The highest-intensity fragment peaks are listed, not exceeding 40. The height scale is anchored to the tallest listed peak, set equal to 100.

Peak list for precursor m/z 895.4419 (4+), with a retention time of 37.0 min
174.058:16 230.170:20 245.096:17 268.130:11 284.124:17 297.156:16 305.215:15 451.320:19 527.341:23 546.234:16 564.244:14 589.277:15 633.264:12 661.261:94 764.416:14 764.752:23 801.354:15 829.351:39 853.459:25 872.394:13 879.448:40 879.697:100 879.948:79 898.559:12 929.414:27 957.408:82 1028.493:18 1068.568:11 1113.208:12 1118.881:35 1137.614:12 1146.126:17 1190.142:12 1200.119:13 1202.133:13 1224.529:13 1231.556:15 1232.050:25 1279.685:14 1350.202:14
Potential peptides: {"(+42.01)-MESRDPAQPM(+15.99)SPGEATQSGARPADRYGLLK(+304.21)": "strong"}
Theoretical neutral mass: 3577.7578 Da
Error: -5.4 ppm
Intensity explained: 69%
Bonds covered: 8 of 29
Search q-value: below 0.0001
From protein: Myb-binding protein 1A (MYBBP1A, Q9BQG0)
Position in protein: 1-30
Protein's organism: Homo sapiens
Neutral mass: 3577.738 Da
Residues the ladder does not order: E2-R4, P6-A7, P9-S11, P12-D24, R25-L29
Peak annotations:
- y1, 451.32
- y6(2+), 527.34
- y19(2+), 1146.13
- y19(3+), 764.42
- b1, 174.06
- b4, 546.23
- b5, 661.26
- b7, 829.35
- b8, 957.41
- y19-17(2+), 1137.61
- b11-64, 1224.53
- a5, 633.26
- a7, 801.35
- a8, 929.41
- prec-64(4+), 879.45
- DPA internal, 284.12
- PAQ internal, 297.16
- intact tag, 305.22
- y19(3+) iso1, 764.75
- prec-64(4+) iso1, 879.70
- prec-64(4+) iso2, 879.95

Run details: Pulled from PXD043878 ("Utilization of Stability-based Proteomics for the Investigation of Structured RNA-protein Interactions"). This sample is of Homo sapiens origin. The protease used was trypsin. The mass spectrometer used was Orbitrap Exploris 480, with HCD as the fragmentation method.